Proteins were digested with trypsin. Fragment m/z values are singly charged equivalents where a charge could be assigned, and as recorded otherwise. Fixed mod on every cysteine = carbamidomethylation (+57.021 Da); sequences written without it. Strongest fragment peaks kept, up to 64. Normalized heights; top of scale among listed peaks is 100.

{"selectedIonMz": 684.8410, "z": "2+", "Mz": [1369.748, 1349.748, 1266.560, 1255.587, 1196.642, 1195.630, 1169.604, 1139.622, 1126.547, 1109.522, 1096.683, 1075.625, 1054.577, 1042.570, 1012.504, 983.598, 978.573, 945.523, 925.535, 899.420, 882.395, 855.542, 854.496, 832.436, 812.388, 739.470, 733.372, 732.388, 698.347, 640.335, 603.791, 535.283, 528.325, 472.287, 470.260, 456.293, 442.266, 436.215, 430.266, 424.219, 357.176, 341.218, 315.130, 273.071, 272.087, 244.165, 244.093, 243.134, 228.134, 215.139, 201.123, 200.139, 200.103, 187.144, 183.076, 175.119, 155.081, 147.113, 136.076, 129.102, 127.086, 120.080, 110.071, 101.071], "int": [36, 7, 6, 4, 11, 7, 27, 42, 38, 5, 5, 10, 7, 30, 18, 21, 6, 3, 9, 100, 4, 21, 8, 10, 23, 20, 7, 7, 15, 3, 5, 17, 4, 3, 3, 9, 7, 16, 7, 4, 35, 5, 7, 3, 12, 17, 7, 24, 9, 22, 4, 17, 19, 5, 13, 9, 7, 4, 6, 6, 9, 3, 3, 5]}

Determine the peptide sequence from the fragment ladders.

Neutral mass 1367.667 Da (precursor m/z 684.8410, 2+).

y series, reading in from the C-terminus, initial value water plus a proton (19.018):
y1 175.119: +156.101 = R
y? 436.215: +261.096 = maybe C(+57.02) + T, or F + N, or M(+15.99) + N; order not shown
y? 535.283: +99.068 = V
y? 698.347: +163.064 = Y
y? 812.388: +114.041 = N
y? 899.420: +87.032 = S
y? 1012.504: +113.084 = L/I
y? 1126.547: +114.043 = N
y? 1255.587: +129.040 = E
Between the last y ion and the whole peptide (MH+): 113.09 = L/I

b series, read from the N-terminus, beginning at a proton (1.007):
b2 243.134: +242.127 = maybe E + L/I, or K + N; order not shown
b3 357.176: +114.042 = N
b4 470.260: +113.084 = L/I

What the steps support is LENLSNYV{261.096}R; they leave the rest open. Each L may be isoleucine.

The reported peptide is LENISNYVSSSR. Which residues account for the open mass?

261.096: SSS, 261.096 by calculation
The whole peptide comes to 1367.668 Da, against 1367.667 measured.

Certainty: confident
Labelled peaks:
136.076 → imm(Y)
175.119 → y1+
200.139 → int(NI-CO)
201.123 → int(IS)
215.139 → a2+
228.134 → int(NI)
243.134 → b2+
244.093 → int(EN)
357.176 → b3+
436.215 → y4+
442.266 → a4+
470.260 → b4+
535.283 → y5+
698.347 → y6+
812.388 → y7+
882.395 → y8-NH3+
899.420 → y8+
1012.504 → y9+
1109.522 → y10-NH3+
1126.547 → y10+
1255.587 → y11+